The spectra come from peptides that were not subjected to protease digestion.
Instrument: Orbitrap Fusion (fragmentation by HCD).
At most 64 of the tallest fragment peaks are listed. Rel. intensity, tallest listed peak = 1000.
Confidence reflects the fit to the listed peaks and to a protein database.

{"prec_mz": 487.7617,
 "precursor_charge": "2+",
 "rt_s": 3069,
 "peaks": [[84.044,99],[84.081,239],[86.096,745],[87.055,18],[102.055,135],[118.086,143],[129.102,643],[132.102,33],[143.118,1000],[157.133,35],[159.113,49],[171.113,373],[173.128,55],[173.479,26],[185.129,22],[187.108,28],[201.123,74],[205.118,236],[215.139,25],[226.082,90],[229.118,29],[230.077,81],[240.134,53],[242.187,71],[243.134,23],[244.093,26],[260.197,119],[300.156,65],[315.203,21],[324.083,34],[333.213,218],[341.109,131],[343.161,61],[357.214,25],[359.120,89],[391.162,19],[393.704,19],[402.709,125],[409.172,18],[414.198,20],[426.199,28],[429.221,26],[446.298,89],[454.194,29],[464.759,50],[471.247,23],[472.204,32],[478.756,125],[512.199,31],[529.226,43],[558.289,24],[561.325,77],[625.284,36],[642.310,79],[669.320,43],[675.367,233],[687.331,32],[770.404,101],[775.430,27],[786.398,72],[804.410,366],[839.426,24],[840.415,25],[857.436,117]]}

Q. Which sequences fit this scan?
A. GLENDLKSV (0.99)

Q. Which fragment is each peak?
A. 118.086 y1, 205.118 y2, 333.213 y3, 446.298 y4, 561.325 y5, 675.367 y6, 804.410 y7, 402.709 y7 2+, 171.113 b2, 300.156 b3, 414.198 b4, 529.226 b5, 642.310 b6, 770.404 b7, 857.436 b8, 429.221 b8 2+, 187.108 y2-H2O, 315.203 y3-H2O, 215.139 y4-NH3 2+, 786.398 y7-H2O, 393.704 y7-H2O 2+, 512.199 b5-NH3, 625.284 b6-NH3, 839.426 b8-H2O, 840.415 b8-NH3, 143.118 a2, 478.756 precursor-H2O 2+, 201.123 DL-CO internal, 226.082 EN-H2O internal, 229.118 DL internal, 230.077 ND internal, 242.187 LK internal, 243.134 LE internal, 244.093 EN internal, 341.109 END-H2O internal, 343.161 NDL internal, 357.214 DLK internal, 359.120 END internal, 472.204 LEND internal, 84.044 E-H2O immonium, 84.081 K-NH3 immonium, 86.096 L/I immonium, 87.055 N immonium, 102.055 E immonium